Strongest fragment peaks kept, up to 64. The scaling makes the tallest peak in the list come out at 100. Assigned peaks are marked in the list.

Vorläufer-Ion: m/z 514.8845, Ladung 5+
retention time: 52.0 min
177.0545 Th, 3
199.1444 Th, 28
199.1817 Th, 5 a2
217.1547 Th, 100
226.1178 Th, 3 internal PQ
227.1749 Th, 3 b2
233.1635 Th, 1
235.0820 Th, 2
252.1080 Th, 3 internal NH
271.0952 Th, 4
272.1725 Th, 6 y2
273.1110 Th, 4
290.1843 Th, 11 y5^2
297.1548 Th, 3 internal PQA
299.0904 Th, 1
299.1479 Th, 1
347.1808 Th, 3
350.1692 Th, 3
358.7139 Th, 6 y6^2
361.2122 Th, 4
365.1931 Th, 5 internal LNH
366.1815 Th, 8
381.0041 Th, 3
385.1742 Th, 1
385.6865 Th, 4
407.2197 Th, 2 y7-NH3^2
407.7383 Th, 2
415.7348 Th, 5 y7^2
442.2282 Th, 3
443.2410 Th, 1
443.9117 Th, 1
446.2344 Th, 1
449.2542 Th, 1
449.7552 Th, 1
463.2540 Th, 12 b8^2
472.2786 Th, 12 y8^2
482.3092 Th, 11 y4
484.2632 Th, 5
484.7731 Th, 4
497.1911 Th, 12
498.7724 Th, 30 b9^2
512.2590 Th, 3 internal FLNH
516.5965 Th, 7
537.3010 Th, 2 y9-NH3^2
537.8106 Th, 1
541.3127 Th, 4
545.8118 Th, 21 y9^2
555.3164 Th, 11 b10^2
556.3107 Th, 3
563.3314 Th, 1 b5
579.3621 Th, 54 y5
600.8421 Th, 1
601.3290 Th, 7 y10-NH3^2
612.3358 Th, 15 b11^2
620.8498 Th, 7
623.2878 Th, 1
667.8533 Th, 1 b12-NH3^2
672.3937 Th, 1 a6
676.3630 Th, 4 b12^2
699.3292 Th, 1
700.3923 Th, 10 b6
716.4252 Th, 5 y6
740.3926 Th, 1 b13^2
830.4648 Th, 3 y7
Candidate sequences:
1. LLAHQHPQAINQQFLNHPPIPR via the M+1 peak 90%
Mods: none | Taxon: Homo sapiens | Observed mass: 2569.386 Da (M+1 peak) | Order taken from the database: A3-Q5, P7-Q8, P19-I20, P21-R22

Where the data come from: The sample was sourced from Homo sapiens. Digestion enzyme: trypsin. Peptide fragmentation: HCD.